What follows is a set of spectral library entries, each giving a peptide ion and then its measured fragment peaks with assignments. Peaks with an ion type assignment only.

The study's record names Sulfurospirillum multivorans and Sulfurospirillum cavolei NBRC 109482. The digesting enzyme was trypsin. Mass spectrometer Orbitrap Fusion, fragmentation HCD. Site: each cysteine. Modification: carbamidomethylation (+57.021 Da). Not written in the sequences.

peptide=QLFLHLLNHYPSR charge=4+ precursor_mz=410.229
#1 110.071; 809 [immonium H]
#2 120.081; 436 [immonium F]
#3 136.076; 719 [immonium Y]
#4 158.092; 27 [y1-NH3]
#5 175.119; 232 [y1]
#6 180.105; 50 [y3^2+]
#7 185.092; 24 [int(PS)]
#8 199.180; 33 [int(LL-CO)]
#9 214.155; 39 [a2]
#10 223.155; 94 [int(LH-CO)]
#11 224.114; 39 [int(NH-CO)]
#12 224.139; 53 [b2-H2O]
#13 227.175; 21 [int(LL)]
#14 245.124; 29 [y2-NH3]
#15 251.150; 169 [int(LH)]
#16 252.109; 23 [int(NH)]
#17 261.637; 20 [y4^2+]
#18 262.151; 56 [y2]
#19 273.134; 19 [int(HY-CO)]
#20 301.130; 19 [int(HY)]
#21 311.179; 83 [b5-H2O^2+]
#22 330.166; 58 [y5^2+]
#23 341.193; 74 [y3-H2O]
#24 342.177; 82 [y3-NH3]
#25 359.204; 999 [y3]
#26 364.234; 59 [int(LHL)]
#27 365.193; 21 [int(LNH)]
#28 367.721; 55 [b6-H2O^2+]
#29 371.207; 77 [b3-H2O]
#30 379.536; 52 [y9^3+]
#31 387.188; 28 [y6^2+]
#32 398.218; 68 [int(FLH)]
#33 435.217; 20 [y7-NH3^2+]
#34 443.730; 26 [y7^2+]
#35 478.277; 63 [int(HLLN)]
#36 481.284; 60 [b8-H2O^2+]
#37 484.292; 67 [b4-H2O]
#38 491.759; 19 [y8-NH3^2+]
#39 500.273; 62 [y8^2+]
#40 511.303; 31 [int(LFLH)]
#41 522.267; 266 [y4]
#42 560.287; 22 [y9-NH3^2+]
#43 568.802; 83 [y9^2+]
#44 621.351; 72 [b5-H2O]
#45 622.333; 63 [b5-NH3]
#46 659.326; 53 [y5]
#47 734.436; 49 [b6-H2O]
#48 735.416; 33 [b6-NH3]
#49 773.370; 80 [y6]
#50 847.526; 22 [b7-H2O]
#51 848.499; 23 [b7-NH3]
#52 869.426; 20 [y7-NH3]
#53 886.454; 88 [y7]
#54 961.562; 66 [b8-H2O]
#55 962.550; 52 [b8-NH3]
#56 999.539; 43 [y8]
Probability correct: 0.99

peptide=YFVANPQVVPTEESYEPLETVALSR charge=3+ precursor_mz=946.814
#1 120.081; 26 [immonium F]
#2 136.076; 245 [immonium Y]
#3 171.113; 23 [int(VA)]
#4 175.119; 35 [y1]
#5 181.097; 30 [int(PT-H2O)]
#6 183.149; 68 [int(PL-CO)]
#7 186.087; 85 [int(AN)]
#8 199.108; 30 [int(PT)]
#9 201.123; 79 [int(TV)]
#10 211.144; 48 [int(PL)]
#11 223.108; 32 [int(SY-CO)]
#12 226.119; 75 [int(PQ)]
#13 251.102; 22 [int(SY)]
#14 262.151; 76 [y2]
#15 283.144; 55 [a2]
#16 293.113; 32 [int(YE)]
#17 310.140; 52 [int(PTE-H2O)]
#18 311.139; 94 [b2]
#19 325.187; 108 [int(PQV)]
#20 328.150; 60 [int(PTE)]
#21 340.187; 33 [int(EPL)]
#22 375.235; 52 [y3]
#23 380.145; 29 [int(ESY)]
#24 410.207; 47 [b3]
#25 424.256; 96 [int(PQVV)]
#26 439.230; 32 [int(NPQV)]
#27 446.272; 103 [y4]
#28 457.193; 140 [int(PTEE)]
#29 481.245; 24 [b4]
#30 484.281; 26 [y9-H2O^2+]
#31 493.288; 148 [y9^2+]
#32 544.225; 67 [int(PTEES)]
#33 545.341; 56 [y5]
#34 578.261; 37 [b5-NH3]
#35 595.288; 65 [b5]
#36 646.389; 144 [y6]
#37 707.288; 32 [int(PTEESY)]
#38 775.431; 150 [y7]
#39 803.371; 30 [b7-NH3]
#40 820.400; 45 [b7]
#41 888.515; 66 [y8]
#42 901.943; 23 [y16-H2O^2+]
#43 902.442; 57 [b8-NH3]
#44 910.950; 70 [y16^2+]
#45 919.468; 155 [b8]
#46 960.483; 43 [y17^2+]
#47 967.556; 22 [y9-H2O]
#48 985.568; 999 [y9]
#49 1001.509; 56 [b9-NH3]
#50 1018.536; 180 [b9]
#51 1096.602; 26 [y10-H2O]
#52 1114.611; 222 [y10]
#53 1277.676; 89 [y11]
#54 1364.706; 75 [y12]
#55 1493.753; 30 [y13]
#56 1820.893; 31 [y16]
Probability correct: 0.99